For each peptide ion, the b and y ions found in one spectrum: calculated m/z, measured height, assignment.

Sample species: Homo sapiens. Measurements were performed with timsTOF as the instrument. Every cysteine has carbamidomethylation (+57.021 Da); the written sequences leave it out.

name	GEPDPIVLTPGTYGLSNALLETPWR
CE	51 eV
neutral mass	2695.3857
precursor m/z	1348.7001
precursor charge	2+
458.251  74 y3, 609.288  100 b6, 708.356  79 b7, 801.425  83 y6, 821.440  92 b8
922.488  65 b9, 1019.541  47 b10, 1340.673  65 b13

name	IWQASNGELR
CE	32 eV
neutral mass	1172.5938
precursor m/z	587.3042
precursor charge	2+
288.203  83 y2, 300.171  52 b2, 428.229  69 b3, 474.267  29 y4, 499.266  28 b4
586.298  81 b5, 588.310  100 y5, 675.342  59 y6, 700.341  72 b6, 746.379  49 y7
874.438  43 y8, 999.489  71 b9, 1060.517  40 y9

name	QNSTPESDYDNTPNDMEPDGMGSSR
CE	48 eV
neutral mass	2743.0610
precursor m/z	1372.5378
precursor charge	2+
594.266  62 y6, 744.316  100 b7, 806.346  64 y8, 935.389  51 y9, 1392.552  53 y13

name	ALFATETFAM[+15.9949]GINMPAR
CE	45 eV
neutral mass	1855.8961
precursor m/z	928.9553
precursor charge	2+
332.197  29 b3, 403.234  100 b4, 588.292  65 y5, 701.376  32 y6, 758.398  39 y7
1099.513  84 b10, 1156.534  56 b11, 1269.618  42 b12

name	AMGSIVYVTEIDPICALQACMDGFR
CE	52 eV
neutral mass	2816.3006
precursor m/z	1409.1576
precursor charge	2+
347.138  100 b4, 379.209  44 y3, 494.236  40 y4, 559.291  48 b6, 785.307  49 y6
821.423  56 b8, 856.344  74 y7, 922.470  61 b9, 984.403  44 y8, 1051.513  38 b10
1164.597  51 b11, 1279.624  44 b12, 1328.554  33 y11

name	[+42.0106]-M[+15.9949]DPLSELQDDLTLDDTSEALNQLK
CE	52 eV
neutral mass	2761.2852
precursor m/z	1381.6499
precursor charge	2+
260.197  56 y2, 388.255  78 y3, 402.133  84 b3, 502.298  100 y4, 515.217  48 b4
602.249  56 b5, 615.382  38 y5, 686.420  62 y6, 731.292  60 b6, 815.462  72 y7
844.376  32 b7, 902.494  45 y8, 972.434  57 b8, 1003.542  44 y9, 1087.461  66 b9
1118.569  35 y10, 1202.488  52 b10, 1233.596  48 y11, 1315.572  46 b11, 1346.680  98 y12
1416.620  72 b12, 1447.728  21 y13, 1675.839  37 y15

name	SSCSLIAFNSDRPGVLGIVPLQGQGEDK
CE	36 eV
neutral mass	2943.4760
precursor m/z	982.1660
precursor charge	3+
262.140  16 y2, 335.102  14 b3, 391.182  26 y3, 422.134  24 b4, 448.204  15 y4
486.243  24 y9(2+), 535.218  26 b5, 633.284  22 y6, 648.302  26 b6, 669.809  31 b12(2+)
677.372  16 y13(2+), 719.339  26 b7, 761.342  5 y7, 796.380  16 b15(2+), 803.944  28 y16(2+)
852.922  21 b16(2+), 866.408  14 b8, 881.433  16 b17(2+), 881.994  16 y17(2+), 937.975  21 b18(2+)
939.508  16 y18(2+), 971.479  100 y9, 980.451  9 b9, 983.024  20 y19(2+), 987.509  45 b19(2+)
1040.045  26 y20(2+), 1067.483  6 b10, 1070.548  11 y10, 1092.578  19 b21(2+), 1113.579  44 y21(2+)
1149.098  37 y22(2+), 1156.607  8 b22(2+), 1183.632  9 y11, 1205.640  35 y23(2+), 1240.653  11 y12
1249.147  34 b24(2+), 1262.182  17 y24(2+), 1277.658  28 b25(2+), 1305.698  23 y25(2+), 1338.611  14 b12
1353.737  14 y13

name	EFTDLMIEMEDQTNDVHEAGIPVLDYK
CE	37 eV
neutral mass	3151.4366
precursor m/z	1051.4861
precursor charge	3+
277.118  63 b2, 310.176  56 y2, 493.193  42 b4, 538.287  38 y4, 606.277  70 b5
737.317  61 b6, 785.399  66 y14(2+), 850.401  42 b7, 957.466  100 y17(2+), 1021.987  42 y18(2+)
1087.507  34 y19(2+), 1124.972  20 b19(2+), 1152.028  73 y20(2+), 1208.570  43 y21(2+), 1274.091  67 y22(2+)
1388.146  23 y24(2+), 1482.613  36 b12